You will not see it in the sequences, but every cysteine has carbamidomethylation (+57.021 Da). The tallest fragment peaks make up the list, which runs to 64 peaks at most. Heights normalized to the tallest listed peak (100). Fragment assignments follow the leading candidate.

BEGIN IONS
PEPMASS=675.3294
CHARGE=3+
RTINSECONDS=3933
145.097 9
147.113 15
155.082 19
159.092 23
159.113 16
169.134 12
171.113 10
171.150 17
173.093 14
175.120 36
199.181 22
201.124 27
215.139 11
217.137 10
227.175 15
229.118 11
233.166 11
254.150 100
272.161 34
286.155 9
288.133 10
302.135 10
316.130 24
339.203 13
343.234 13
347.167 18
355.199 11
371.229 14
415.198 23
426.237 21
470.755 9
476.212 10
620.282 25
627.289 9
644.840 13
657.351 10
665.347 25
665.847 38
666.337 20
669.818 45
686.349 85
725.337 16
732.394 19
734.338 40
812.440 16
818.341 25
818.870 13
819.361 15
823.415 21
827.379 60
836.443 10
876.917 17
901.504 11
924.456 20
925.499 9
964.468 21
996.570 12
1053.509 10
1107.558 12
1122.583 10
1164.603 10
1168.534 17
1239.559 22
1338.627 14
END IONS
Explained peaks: a2 at 145.097; b2-H2O at 155.082; immonium W at 159.092; VA internal at 171.113; b2 at 173.093; y1 at 175.120; TV internal at 201.124; EV internal at 229.118; b3-H2O at 254.150; b3 at 272.161; VW internal at 286.155; WE-CO internal at 288.133; WE internal at 316.130; a4 at 343.234; y3 at 347.167; b4 at 371.229; VWE internal at 415.198; y4 at 476.212; y11 2+ at 620.282; b12 2+ at 669.818; b6 at 686.349; y13-H2O 2+ at 725.337; y13 2+ at 734.338; y14-NH3 2+ at 818.870; y7 at 823.415; y14 2+ at 827.379; y15 2+ at 876.917; y8 at 924.456; y9 at 1053.509; y10 at 1168.534; y11 at 1239.559; b12 at 1338.627
Candidate: ATVVWEVADETHPLEGDR (99%)
Mods: none
Chemical formula: C88H134N24O31
Matched intensity: 63%
Cleavages seen: 14 of 17
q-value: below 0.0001
From protein: Neural cell adhesion molecule L1-like protein (Chl1, P70232)
Taxon: Mus musculus
Precursor neutral mass: 2022.966 Da

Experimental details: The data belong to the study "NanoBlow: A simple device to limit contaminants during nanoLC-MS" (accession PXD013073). Sample: Mus musculus. Sample conditions: material: brain tryptic digest; dose: 100 ng peptide injected. Digestion of the proteins employed trypsin. Fragmentation: HCD; instrument: Q Exactive.